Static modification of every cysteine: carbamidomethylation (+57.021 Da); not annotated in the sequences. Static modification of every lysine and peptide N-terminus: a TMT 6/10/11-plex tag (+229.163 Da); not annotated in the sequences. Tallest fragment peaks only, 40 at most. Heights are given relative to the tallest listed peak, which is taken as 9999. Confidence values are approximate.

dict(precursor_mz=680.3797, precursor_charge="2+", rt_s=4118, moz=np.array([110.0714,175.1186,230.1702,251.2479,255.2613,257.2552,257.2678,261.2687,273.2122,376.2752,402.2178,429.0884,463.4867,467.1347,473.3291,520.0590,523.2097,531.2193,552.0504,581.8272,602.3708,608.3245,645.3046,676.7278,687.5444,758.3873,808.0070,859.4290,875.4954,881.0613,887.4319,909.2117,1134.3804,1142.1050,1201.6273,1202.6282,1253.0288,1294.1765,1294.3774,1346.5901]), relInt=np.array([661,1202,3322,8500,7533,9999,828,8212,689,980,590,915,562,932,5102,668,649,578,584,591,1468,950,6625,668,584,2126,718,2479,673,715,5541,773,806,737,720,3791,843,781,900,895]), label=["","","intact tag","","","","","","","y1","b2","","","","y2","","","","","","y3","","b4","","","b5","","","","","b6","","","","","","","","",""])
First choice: DGQDIEPK
Conf.: 0.95
Other candidates: -
Precursor error: +0.1 ppm
Bonds covered: 5 of 7
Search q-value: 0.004
Source protein: YTH domain-containing protein 1 (MGAL_10B021696, A0A8B6BS58)
Observed mass: 1358.745 Da
Residues the ladder does not order: D1-G2, Q3-D4

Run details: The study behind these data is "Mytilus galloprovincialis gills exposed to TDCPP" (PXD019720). The sample is from Mytilus galloprovincialis. Sample details: run type: fraction series; material: gills; mixed conditions: control, solvent control (acetone) and TDCPP 10 µg/L at 7 and 28 days; extract: high pH reversed-phase peptide fraction; fraction: fraction 1. Protease: trypsin. The mass spectrometer used for acquisition was LTQ Orbitrap Elite.